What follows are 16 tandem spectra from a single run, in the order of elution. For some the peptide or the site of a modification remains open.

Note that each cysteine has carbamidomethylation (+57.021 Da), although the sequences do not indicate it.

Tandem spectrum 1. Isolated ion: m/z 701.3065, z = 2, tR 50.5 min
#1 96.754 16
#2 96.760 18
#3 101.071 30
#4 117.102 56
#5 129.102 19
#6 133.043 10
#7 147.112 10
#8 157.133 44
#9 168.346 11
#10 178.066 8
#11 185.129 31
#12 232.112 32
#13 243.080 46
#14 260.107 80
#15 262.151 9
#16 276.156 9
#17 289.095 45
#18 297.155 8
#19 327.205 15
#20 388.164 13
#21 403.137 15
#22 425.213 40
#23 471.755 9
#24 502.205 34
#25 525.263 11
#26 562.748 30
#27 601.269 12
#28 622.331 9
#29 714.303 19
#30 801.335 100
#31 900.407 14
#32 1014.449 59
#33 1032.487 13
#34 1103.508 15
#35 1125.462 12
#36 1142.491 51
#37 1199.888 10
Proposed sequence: VCQNVSSSDYSR
Reliability: 0.99
Matched intensity: 63%; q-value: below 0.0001; Neutral mass: 1400.598 Da; Order not fixed by the main ion series: V1-C2, S7-D9, S11-R12
What each peak is: {"801.335": "y7", "260.107": "b2", "1014.449": "y9", "1142.491": "y10", "289.095": "int CQ", "425.213": "y3", "502.205": "b4", "232.112": "a2", "101.071": "immonium Q", "562.748": "y10-H2O²⁺", "714.303": "y6", "403.137": "int CQN", "900.407": "y8", "388.164": "b3", "601.269": "b5", "1125.462": "y10-NH3", "133.043": "immonium C(cam)", "262.151": "y2"}

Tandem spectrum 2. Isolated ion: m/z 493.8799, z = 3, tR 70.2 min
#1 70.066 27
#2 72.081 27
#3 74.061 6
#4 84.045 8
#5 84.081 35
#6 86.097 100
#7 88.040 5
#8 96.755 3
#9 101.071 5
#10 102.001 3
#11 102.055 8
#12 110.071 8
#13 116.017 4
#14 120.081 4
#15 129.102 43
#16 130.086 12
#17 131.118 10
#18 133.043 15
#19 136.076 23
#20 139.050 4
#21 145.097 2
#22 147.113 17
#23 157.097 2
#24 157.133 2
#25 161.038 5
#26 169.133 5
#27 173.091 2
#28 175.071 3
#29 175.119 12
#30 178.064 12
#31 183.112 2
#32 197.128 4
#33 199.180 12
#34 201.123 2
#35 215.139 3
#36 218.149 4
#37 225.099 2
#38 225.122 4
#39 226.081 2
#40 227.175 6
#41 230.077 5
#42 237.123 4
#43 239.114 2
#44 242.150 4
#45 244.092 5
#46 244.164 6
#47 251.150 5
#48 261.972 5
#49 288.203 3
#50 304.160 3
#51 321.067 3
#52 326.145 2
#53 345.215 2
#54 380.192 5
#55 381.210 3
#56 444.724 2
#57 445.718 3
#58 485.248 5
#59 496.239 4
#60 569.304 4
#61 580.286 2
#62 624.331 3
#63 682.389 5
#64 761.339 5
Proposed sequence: CCGVDTYKDYAK
Reliability: 0.99
Matched intensity: 39%; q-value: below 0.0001; Neutral mass: 1478.618 Da; Order not fixed by the main ion series: G3-D5, T6-Y7
What each peak is: {"129.102": "y1-H2O", "84.081": "immonium K-NH3", "72.081": "immonium V", "136.076": "immonium Y", "147.113": "y1", "133.043": "a1", "130.086": "y1-NH3", "74.061": "y1²⁺", "88.040": "immonium D", "218.149": "y2", "496.239": "y4", "624.331": "y5", "381.210": "y3", "304.160": "y5-NH3²⁺", "321.067": "b2", "580.286": "y10²⁺", "444.724": "y7²⁺", "201.123": "y2-NH3"}

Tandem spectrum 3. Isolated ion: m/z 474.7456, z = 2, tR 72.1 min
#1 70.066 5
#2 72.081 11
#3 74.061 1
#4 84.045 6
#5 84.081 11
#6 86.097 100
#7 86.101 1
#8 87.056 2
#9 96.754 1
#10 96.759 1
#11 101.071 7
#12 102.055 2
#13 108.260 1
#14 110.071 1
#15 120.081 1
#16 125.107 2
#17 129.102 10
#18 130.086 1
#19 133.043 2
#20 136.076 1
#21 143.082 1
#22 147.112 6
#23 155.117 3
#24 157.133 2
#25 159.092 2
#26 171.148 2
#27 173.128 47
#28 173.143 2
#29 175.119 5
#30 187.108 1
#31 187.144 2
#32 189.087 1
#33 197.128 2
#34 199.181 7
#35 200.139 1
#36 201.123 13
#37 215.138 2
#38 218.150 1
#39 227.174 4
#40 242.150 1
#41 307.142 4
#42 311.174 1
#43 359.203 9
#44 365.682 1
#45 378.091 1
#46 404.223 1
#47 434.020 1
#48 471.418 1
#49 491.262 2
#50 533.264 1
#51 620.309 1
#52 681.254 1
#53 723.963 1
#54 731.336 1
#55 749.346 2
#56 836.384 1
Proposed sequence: SIQEALCK
Reliability: 0.95
Matched intensity: 71%; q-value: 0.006; Neutral mass: 947.477 Da; Order not fixed by the main ion series: S1-I2, A5-L6
What each peak is: {"86.097": "immonium L/I", "173.128": "a2", "201.123": "b2", "84.081": "immonium K-NH3", "129.102": "y1-H2O", "101.071": "immonium Q", "147.112": "y1", "84.045": "immonium E-H2O", "307.142": "y2", "102.055": "immonium E", "491.262": "y4", "133.043": "immonium C(cam)", "130.086": "y1-NH3", "731.336": "y6-NH3", "620.309": "y5", "311.174": "b3-H2O", "365.682": "y6-H2O²⁺", "242.150": "int IQ"}

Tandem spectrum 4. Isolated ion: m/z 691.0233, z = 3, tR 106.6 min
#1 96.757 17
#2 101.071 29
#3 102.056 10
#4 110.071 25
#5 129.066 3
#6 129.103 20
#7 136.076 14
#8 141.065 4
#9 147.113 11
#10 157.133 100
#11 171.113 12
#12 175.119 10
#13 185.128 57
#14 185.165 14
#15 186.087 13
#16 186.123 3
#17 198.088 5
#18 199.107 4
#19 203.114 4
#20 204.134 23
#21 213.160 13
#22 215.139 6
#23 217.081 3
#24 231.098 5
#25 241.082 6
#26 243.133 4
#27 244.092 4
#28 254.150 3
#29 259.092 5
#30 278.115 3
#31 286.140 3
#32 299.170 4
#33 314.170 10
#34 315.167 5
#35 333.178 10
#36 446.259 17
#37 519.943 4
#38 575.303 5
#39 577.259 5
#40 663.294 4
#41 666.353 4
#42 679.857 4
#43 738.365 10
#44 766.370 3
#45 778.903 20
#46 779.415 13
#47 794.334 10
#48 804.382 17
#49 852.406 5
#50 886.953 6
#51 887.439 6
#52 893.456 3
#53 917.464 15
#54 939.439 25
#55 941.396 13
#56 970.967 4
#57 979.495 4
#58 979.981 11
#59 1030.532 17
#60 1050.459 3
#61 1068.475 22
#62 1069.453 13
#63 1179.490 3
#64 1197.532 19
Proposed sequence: LGQSEPTSLQHNLEAYRK
Reliability: 0.90
Matched intensity: 24%; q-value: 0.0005; Neutral mass: 2070.048 Da; Order not fixed by the main ion series: S4-E5, P6-T7, S8-Q10, H11-L13, E14-R17
What each peak is: {"101.071": "immonium Q", "110.071": "immonium H", "778.903": "y13²⁺", "129.103": "y1-H2O", "1030.532": "y8", "136.076": "immonium Y", "171.113": "b2", "147.113": "y1", "102.056": "immonium E", "886.953": "y15²⁺", "679.857": "y11²⁺", "979.495": "y17²⁺", "970.967": "y17-NH3²⁺", "666.353": "y5", "299.170": "b3"}
Looks chimeric with: ALEESNYELEGK (2+), giving b2 185.128, y2 204.134, b3 314.170, y3 333.178, y4 446.259, y5 575.303, y6 738.365, y7 852.406, y8 939.439, y9 1068.475

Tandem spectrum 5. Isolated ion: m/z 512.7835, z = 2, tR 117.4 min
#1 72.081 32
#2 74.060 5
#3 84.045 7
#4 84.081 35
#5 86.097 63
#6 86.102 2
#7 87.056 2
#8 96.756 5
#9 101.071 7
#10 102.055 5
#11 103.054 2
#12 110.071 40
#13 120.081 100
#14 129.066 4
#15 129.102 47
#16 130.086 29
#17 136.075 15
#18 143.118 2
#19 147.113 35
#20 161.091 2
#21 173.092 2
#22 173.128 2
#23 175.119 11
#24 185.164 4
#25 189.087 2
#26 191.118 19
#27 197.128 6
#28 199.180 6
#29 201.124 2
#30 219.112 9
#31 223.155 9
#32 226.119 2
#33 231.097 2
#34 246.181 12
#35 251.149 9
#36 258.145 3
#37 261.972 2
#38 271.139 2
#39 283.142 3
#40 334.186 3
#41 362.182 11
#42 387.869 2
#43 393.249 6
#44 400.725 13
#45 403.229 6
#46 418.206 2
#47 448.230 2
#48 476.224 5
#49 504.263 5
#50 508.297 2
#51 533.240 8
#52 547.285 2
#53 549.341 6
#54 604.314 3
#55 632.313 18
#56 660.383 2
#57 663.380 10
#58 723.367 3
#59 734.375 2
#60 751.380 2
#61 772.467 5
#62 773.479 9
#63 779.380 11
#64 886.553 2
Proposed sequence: [Gln->pyro-Glu]-QIHNGVFVK
Reliability: 0.99
Matched intensity: 78%; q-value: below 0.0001; Neutral mass: 1023.552 Da; Order not fixed by the main ion series: Q1-I2
What each peak is: {"120.081": "immonium F", "86.097": "immonium L/I", "129.102": "y1-H2O", "110.071": "immonium H", "147.113": "y1", "84.081": "immonium K-NH3", "72.081": "immonium V", "130.086": "y1-NH3", "632.313": "b6", "400.725": "y7²⁺", "246.181": "y2", "362.182": "b3", "779.380": "b7", "663.380": "y6", "223.155": "int IH-CO", "251.149": "int IH", "533.240": "b5", "101.071": "immonium Q", "84.045": "a1", "393.249": "y3", "549.341": "y5", "197.128": "a2", "476.224": "b4", "504.263": "prec-NH3²⁺", "334.186": "a3", "604.314": "a6", "271.139": "int NGV", "448.230": "a4", "87.056": "immonium N", "418.206": "int NGVF"}

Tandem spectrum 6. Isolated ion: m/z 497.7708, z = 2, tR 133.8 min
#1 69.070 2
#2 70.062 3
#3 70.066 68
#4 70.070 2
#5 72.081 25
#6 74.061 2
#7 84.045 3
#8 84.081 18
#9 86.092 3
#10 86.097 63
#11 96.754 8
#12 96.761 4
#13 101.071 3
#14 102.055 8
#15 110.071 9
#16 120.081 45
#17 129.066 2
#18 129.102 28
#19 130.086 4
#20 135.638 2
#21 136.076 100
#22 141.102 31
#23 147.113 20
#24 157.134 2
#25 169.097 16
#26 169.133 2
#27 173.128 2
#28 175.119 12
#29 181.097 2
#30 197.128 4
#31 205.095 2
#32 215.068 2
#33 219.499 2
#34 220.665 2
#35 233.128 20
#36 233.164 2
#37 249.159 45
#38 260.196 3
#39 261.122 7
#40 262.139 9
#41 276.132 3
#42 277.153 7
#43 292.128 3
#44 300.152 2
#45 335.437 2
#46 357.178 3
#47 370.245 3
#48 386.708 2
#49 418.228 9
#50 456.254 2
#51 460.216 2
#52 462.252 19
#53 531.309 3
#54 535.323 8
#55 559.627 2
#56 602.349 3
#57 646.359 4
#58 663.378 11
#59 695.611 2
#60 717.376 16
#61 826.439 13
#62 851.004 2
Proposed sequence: APYQFQLK
Reliability: 0.99
Matched intensity: 70%; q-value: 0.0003; Neutral mass: 993.527 Da; Order not fixed by the main ion series: F5-Q6
What each peak is: {"136.076": "immonium Y", "70.066": "immonium P", "86.097": "immonium L/I", "120.081": "immonium F", "141.102": "a2", "129.102": "y1-H2O", "233.128": "int PY-CO", "147.113": "y1", "462.252": "y7²⁺", "84.081": "immonium K-NH3", "169.097": "b2", "826.439": "y6", "663.378": "y5", "535.323": "y4", "261.122": "int PY", "130.086": "y1-NH3", "646.359": "y5-NH3", "84.045": "immonium Q-NH3", "101.071": "immonium Q", "292.128": "int YQ", "260.196": "y2", "276.132": "int QF", "370.245": "y3-H2O", "460.216": "b4"}
Looks chimeric with: YLDAIGVDK (2+), giving y2 262.139, b2 277.153, y4 418.228, y5 531.309, y6 602.349, y7 717.376

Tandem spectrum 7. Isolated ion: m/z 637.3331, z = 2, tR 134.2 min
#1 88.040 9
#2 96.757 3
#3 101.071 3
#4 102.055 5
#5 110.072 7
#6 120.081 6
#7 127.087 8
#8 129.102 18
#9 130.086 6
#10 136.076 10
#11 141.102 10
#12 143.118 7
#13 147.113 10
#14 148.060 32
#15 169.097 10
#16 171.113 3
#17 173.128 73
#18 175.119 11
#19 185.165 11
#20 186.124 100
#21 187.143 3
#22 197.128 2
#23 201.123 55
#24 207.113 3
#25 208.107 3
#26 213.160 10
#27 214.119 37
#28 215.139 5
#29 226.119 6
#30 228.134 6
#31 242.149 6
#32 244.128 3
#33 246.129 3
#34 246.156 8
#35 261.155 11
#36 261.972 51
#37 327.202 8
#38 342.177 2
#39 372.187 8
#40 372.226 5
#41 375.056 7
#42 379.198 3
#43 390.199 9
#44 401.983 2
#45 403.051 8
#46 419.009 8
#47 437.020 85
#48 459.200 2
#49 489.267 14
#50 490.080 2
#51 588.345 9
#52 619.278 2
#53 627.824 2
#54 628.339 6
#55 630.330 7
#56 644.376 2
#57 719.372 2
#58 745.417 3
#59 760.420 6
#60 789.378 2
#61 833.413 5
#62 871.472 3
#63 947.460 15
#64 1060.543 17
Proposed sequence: NVLNNMVVENK
Reliability: 0.99
Matched intensity: 34%; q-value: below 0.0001; Neutral mass: 1272.652 Da; Order not fixed by the main ion series: N1-V2, M6-V7
What each peak is: {"186.124": "a2", "214.119": "b2", "129.102": "y1-H2O", "1060.543": "y9", "947.460": "y8", "489.267": "y4", "261.155": "y2", "147.113": "y1", "390.199": "y3", "327.202": "b3", "372.187": "y3-H2O", "130.086": "y1-NH3", "833.413": "y7", "102.055": "immonium E", "244.128": "y2-NH3", "459.200": "int NNMV", "719.372": "y6", "342.177": "int LNN"}

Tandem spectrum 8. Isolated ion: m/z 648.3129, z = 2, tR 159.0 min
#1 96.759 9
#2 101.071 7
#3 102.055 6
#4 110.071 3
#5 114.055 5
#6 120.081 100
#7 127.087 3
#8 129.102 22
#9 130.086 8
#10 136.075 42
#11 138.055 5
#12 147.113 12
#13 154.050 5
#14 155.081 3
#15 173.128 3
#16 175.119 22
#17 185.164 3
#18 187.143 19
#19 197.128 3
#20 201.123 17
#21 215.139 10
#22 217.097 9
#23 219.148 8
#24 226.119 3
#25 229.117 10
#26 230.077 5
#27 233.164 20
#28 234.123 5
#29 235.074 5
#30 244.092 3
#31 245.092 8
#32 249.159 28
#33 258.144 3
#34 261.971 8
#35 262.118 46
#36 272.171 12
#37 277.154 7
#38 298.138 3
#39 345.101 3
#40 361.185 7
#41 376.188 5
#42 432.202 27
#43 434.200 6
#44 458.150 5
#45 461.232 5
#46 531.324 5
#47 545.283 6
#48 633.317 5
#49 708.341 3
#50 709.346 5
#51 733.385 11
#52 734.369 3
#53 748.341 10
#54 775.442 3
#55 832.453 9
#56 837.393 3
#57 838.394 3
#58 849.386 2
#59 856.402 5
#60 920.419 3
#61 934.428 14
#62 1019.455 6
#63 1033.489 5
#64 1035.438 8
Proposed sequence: FNVWDTAGQEK via the M+1 peak
Reliability: 0.85
Not ruled out: none of these - 0.15
Matched intensity: 41%; Neutral mass: 1294.611 Da (M+1 peak); Order not fixed by the main ion series: F1-N2, T6-A7, G8-Q9
What each peak is: {"120.081": "immonium F", "262.118": "b2", "129.102": "y1-H2O", "934.428": "y8", "147.113": "y1", "748.341": "y7", "245.092": "b2-NH3", "130.086": "y1-NH3", "101.071": "immonium Q", "361.185": "b3", "1019.455": "b9", "102.055": "immonium E", "1033.489": "y9", "461.232": "y4", "633.317": "y6", "234.123": "a2", "258.144": "y2-H2O"}

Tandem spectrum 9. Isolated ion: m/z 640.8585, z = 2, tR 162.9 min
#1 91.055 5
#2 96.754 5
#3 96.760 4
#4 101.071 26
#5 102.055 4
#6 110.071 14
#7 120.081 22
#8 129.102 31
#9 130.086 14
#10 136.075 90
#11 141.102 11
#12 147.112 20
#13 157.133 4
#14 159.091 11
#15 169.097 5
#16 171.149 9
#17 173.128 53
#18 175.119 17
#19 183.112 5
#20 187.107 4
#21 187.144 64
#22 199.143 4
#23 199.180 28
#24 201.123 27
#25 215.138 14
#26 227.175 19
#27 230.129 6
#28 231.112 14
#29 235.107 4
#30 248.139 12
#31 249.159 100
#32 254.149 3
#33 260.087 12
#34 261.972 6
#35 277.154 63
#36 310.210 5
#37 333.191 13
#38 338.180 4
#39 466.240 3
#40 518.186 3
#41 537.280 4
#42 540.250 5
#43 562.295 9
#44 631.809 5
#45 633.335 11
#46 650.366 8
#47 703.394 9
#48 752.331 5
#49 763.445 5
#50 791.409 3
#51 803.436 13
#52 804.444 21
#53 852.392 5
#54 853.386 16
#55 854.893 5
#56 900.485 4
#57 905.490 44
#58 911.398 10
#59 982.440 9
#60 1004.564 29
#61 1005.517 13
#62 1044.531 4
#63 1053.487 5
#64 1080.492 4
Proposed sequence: YLVTTTENVLK
Reliability: 0.99
Matched intensity: 42%; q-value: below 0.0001; Neutral mass: 1279.702 Da; Order not fixed by the main ion series: Y1-L2, T6-L10
What each peak is: {"249.159": "a2", "136.075": "immonium Y", "277.154": "b2", "905.490": "y8", "129.102": "y1-H2O", "1004.564": "y9", "804.444": "y7", "147.112": "y1", "130.086": "y1-NH3", "703.394": "y6", "102.055": "immonium E"}

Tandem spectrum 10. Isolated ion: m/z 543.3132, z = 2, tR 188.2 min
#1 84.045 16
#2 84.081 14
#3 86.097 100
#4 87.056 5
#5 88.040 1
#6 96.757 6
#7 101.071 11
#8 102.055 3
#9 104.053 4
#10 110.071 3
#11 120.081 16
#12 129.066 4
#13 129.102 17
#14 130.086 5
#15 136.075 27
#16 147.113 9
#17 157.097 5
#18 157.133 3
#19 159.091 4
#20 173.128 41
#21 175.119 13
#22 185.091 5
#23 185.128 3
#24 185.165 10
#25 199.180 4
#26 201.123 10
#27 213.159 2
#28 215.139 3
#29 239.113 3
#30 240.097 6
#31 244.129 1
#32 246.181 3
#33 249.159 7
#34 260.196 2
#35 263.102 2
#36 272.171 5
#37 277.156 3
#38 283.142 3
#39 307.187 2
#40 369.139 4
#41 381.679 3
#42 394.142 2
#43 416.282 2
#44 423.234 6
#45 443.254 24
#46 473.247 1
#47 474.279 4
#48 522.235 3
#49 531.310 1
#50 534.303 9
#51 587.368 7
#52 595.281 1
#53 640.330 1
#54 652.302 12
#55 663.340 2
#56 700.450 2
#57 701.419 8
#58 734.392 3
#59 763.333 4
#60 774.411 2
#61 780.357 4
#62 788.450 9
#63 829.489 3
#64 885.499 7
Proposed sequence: SLPSGIDGLVK
Reliability: 0.99
Matched intensity: 56%; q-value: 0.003; Neutral mass: 1084.612 Da; Order not fixed by the main ion series: S1-L2, G5-I6, G8-L9
What each peak is: {"86.097": "immonium L/I", "173.128": "a2", "443.254": "y9²⁺", "129.102": "y1-H2O", "84.081": "immonium K-NH3", "185.165": "int LV-CO", "201.123": "b2", "788.450": "y8", "147.113": "y1", "534.303": "prec-H2O²⁺", "701.419": "y7", "885.499": "y9", "157.097": "int PS-CO", "185.091": "int PS", "130.086": "y1-NH3", "246.181": "y2", "416.282": "y4", "213.159": "int LV", "531.310": "y5", "88.040": "immonium D"}

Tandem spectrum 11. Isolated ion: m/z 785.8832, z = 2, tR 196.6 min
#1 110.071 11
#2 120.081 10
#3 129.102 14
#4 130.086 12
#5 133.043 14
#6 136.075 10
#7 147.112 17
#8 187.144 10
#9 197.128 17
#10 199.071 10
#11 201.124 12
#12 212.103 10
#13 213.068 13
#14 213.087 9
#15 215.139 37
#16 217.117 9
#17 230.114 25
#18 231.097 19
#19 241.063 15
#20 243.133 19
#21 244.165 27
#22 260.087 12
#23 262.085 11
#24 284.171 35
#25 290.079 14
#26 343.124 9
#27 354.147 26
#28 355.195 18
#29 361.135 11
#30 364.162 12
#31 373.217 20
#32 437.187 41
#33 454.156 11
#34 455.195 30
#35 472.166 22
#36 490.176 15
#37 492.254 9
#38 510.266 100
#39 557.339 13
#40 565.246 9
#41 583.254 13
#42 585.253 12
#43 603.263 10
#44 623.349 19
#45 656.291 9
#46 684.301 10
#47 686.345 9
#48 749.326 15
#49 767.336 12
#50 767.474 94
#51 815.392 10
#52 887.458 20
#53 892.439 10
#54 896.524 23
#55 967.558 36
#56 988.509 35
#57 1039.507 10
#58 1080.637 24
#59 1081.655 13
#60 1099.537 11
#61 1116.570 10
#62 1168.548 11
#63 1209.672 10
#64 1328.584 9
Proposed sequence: EIEDGLVEPDGLER
Reliability: 0.60
Not ruled out: none of these - 0.40
Neutral mass: 1569.752 Da
What each peak is: {"215.139": "a2", "243.133": "b2", "815.392": "y7", "686.345": "y6"}
Looks chimeric with: LECEFYNEIEPK (2+), giving y1 147.112, y2 244.165, y7 892.439, y8 1039.507, y9 1168.548, y10 1328.584

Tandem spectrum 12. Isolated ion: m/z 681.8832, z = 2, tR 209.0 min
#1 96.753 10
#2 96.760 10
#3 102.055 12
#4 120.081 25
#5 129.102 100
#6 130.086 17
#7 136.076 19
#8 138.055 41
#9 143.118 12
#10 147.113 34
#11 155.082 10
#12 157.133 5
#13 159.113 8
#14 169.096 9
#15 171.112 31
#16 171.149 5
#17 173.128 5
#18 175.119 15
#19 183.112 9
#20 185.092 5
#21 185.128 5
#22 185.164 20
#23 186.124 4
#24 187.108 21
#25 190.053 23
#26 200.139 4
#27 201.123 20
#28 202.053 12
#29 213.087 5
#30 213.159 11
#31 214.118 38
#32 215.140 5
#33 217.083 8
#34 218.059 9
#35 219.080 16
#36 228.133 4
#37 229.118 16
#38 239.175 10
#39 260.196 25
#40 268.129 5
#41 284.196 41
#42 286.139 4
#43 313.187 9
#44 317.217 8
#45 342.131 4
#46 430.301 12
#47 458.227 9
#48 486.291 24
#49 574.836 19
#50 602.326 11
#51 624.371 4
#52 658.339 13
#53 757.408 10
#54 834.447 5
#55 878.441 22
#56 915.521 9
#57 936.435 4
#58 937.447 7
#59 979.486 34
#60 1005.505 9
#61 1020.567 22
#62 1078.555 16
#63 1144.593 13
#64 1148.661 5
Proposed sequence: DVKDQVFTAVLK
Reliability: 0.95
Matched intensity: 35%; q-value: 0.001; Neutral mass: 1361.752 Da; Order not fixed by the main ion series: Q5-T8, A9-V10
What each peak is: {"129.102": "y1-H2O", "284.196": "int AVL", "147.113": "y1", "120.081": "immonium F", "260.196": "y2", "1020.567": "y9", "187.108": "a2", "574.836": "y10²⁺", "130.086": "y1-NH3", "430.301": "y4", "458.227": "b4", "1148.661": "y10", "624.371": "y11²⁺"}

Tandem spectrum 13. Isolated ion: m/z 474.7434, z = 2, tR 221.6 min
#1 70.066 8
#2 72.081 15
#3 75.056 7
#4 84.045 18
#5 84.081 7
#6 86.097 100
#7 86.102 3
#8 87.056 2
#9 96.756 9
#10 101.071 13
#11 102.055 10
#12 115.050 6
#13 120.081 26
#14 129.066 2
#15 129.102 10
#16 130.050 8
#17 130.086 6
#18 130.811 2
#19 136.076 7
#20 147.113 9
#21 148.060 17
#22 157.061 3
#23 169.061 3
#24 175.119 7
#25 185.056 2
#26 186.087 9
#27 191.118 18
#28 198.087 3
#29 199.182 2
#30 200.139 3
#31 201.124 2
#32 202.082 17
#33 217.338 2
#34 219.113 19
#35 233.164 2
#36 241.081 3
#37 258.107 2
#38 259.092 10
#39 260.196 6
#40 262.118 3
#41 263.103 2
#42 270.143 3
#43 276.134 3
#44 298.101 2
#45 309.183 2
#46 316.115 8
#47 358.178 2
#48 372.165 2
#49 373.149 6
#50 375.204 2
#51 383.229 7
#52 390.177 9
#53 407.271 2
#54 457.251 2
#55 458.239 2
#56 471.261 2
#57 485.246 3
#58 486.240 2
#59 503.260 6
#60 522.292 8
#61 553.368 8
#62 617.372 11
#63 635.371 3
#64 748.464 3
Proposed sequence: QFNILGQE
Reliability: 0.90
Matched intensity: 51%; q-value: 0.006; Neutral mass: 947.472 Da; Order not fixed by the main ion series: Q1-F2, L5-Q7
What each peak is: {"86.097": "immonium L/I", "120.081": "immonium F", "84.045": "immonium E-H2O", "148.060": "y1", "101.071": "a1", "102.055": "immonium E", "259.092": "y2-NH3", "390.177": "b3", "186.087": "int GQ", "316.115": "y3-NH3", "130.050": "y1-H2O", "503.260": "b4", "373.149": "b3-NH3", "276.134": "b2", "262.118": "int FN", "485.246": "b4-H2O", "486.240": "b4-NH3", "375.204": "int FNI", "87.056": "immonium N", "258.107": "y2-H2O", "372.165": "b3-H2O"}

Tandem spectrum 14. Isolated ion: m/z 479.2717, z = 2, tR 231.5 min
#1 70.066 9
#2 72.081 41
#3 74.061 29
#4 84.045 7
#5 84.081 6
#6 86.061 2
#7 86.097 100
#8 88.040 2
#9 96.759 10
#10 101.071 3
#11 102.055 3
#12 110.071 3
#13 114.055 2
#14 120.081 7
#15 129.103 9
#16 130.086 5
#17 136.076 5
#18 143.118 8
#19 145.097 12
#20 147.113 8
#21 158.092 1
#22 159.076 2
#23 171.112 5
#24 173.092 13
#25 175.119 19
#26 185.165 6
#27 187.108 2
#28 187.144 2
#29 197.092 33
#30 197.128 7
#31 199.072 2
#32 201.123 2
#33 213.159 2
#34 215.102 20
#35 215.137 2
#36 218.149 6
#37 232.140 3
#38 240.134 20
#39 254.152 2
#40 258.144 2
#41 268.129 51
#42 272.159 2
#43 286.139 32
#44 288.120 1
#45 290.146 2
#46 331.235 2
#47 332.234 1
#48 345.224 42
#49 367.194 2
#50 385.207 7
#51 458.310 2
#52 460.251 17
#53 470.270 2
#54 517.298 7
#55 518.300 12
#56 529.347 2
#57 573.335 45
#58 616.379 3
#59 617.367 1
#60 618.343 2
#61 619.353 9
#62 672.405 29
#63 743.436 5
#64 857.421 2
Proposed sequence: [Acetyl]-ATAVIDGIR
Reliability: 0.99
Matched intensity: 76%; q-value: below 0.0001; Neutral mass: 956.529 Da; Order not fixed by the main ion series: G7-I8
What each peak is: {"86.097": "immonium L/I", "268.129": "b3-H2O", "573.335": "y5", "345.224": "y3", "72.081": "immonium V", "197.092": "b2-H2O", "286.139": "b3", "672.405": "y6", "74.061": "immonium T", "215.102": "b2", "175.119": "y1", "460.251": "y4", "173.092": "int TA", "145.097": "int TA-CO", "143.118": "int AV-CO", "385.207": "b4", "185.165": "int VI-CO", "743.436": "y7", "171.112": "int AV", "272.159": "int TAV", "114.055": "b1", "367.194": "b4-H2O", "258.144": "a3", "88.040": "immonium D", "86.061": "a1", "187.108": "a2", "213.159": "int VI", "470.270": "prec-H2O²⁺", "254.152": "int TAV-H2O", "158.092": "y1-NH3"}

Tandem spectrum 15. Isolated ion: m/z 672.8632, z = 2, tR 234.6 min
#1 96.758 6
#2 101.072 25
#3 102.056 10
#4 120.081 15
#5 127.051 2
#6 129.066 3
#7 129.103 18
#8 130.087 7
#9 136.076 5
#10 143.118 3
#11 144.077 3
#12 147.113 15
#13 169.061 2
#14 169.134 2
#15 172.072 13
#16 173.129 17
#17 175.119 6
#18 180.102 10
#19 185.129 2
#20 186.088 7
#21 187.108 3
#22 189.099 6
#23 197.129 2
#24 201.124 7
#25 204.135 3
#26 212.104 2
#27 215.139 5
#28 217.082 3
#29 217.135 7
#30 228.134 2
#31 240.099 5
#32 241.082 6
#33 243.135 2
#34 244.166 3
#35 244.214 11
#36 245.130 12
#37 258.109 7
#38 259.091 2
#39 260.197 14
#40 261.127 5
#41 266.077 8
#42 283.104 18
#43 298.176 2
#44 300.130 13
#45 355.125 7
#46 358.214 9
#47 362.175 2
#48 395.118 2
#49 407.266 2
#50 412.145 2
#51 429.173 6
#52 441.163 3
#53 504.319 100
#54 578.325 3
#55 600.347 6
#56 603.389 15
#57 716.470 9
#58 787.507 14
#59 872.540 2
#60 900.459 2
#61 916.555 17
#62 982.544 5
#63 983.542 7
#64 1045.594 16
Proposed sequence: NGQEEALVPFLK
Reliability: 0.99
Matched intensity: 72%; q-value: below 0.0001; Neutral mass: 1343.712 Da; Order not fixed by the main ion series: N1-G2
What each peak is: {"504.319": "y4", "101.072": "immonium Q", "283.104": "b3-NH3", "129.103": "y1-H2O", "916.555": "y8", "1045.594": "y9", "147.113": "y1", "120.081": "immonium F", "603.389": "y5", "260.197": "y2", "787.507": "y7", "300.130": "b3", "172.072": "b2", "245.130": "int PF", "102.056": "immonium E", "716.470": "y6", "358.214": "int PFL", "217.135": "int PF-CO", "258.109": "int QE", "186.088": "int GQ", "130.087": "y1-NH3", "241.082": "int EE-H2O", "429.173": "b4", "240.099": "int QE-H2O", "144.077": "a2", "578.325": "y10-H2O²⁺", "185.129": "int AL", "197.129": "int VP", "412.145": "b4-NH3", "169.134": "int VP-CO", "407.266": "y3", "259.091": "int EE"}

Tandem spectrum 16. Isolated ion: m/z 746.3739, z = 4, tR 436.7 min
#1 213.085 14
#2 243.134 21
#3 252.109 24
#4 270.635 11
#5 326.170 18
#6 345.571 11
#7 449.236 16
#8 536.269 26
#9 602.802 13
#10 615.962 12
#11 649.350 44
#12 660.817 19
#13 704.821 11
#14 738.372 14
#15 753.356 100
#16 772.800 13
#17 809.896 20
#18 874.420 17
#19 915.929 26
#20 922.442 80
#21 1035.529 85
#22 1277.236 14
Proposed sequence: HNPEQEKEVLDWIETVIGESLSGSSAK
Reliability: 0.90
Matched intensity: 78%; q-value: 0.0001; Neutral mass: 2981.466 Da; Order not fixed by the main ion series: H1-N2, P3-L10, D11-W12, T15-V16, G18-S20, G23-K27
What each peak is: {"753.356": "b12²⁺", "1035.529": "y11", "922.442": "y10", "649.350": "y7", "915.929": "b15-H2O²⁺", "536.269": "y6", "252.109": "b2", "243.134": "int IE", "809.896": "b13²⁺", "874.420": "b14²⁺", "449.236": "y5", "602.802": "b10²⁺"}

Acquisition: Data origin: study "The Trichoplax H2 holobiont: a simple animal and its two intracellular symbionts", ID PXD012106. The sample was sourced from Trichoplax sp. H2. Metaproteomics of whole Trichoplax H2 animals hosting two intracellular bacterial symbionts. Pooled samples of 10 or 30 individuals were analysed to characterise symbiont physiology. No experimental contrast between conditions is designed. Protease: trypsin. Which instrument and fragmentation? Q Exactive and HCD.